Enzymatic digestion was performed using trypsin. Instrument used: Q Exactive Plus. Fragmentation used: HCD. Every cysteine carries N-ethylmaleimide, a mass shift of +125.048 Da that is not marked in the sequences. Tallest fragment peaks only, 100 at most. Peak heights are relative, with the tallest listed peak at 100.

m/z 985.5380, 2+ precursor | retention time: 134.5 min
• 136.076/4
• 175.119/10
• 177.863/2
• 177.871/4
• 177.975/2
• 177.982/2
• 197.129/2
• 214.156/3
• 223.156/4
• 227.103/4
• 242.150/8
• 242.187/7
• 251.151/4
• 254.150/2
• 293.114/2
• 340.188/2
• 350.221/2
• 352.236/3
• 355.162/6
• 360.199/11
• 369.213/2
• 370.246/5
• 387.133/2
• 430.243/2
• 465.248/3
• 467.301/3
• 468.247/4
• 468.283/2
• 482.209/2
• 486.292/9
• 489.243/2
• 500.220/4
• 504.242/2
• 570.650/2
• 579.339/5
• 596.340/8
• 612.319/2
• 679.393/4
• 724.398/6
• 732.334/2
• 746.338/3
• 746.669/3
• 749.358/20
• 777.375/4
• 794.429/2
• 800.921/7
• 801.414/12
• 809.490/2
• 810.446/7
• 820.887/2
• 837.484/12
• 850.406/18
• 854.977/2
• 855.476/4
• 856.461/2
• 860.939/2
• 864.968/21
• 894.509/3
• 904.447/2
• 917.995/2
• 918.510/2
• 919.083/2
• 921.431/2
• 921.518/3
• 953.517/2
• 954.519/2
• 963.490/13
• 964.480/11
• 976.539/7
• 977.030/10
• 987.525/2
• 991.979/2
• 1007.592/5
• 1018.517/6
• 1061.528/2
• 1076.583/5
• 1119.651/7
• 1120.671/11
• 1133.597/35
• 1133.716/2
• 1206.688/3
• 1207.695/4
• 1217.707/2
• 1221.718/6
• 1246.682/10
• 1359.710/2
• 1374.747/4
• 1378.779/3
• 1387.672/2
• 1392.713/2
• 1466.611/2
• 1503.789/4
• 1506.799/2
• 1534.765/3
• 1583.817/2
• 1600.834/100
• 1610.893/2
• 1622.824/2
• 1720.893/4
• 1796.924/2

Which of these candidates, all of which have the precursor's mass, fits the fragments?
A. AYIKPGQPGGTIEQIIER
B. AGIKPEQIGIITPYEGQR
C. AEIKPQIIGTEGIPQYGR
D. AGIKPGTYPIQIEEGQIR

The peptide is AGIKPEQIGIITPYEGQR (B).

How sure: 0.99
Ion assignments:
y1 175.119
y3 360.199
y4 489.243
y6 749.358
y7 850.406
y8 963.490
y9 1076.583
y10 1133.597
y11 1246.682
y12 1374.747
y13 1503.789
y14 1600.834
y14 2+ 800.921
y15 2+ 864.968
y16 2+ 921.518
b3 242.150
b4 370.246
b5 467.301
b6 596.340
b7 724.398
b8 837.484
b9 894.509
b10 1007.592
b11 1120.671
b12 1221.718
b15 1610.893
y6-NH3 732.334
y14-NH3 1583.817
y15-NH3 2+ 856.461
b4-H2O 352.236
a3 214.156
a8 809.490
prec-H2O 2+ 976.539
prec-NH3 2+ 977.030
int. PE 227.103
int. IK 242.187
int. YE 293.114
int. PEQ 355.162
int. PEQI 468.247
int. IKPE 468.283
imm Y 136.076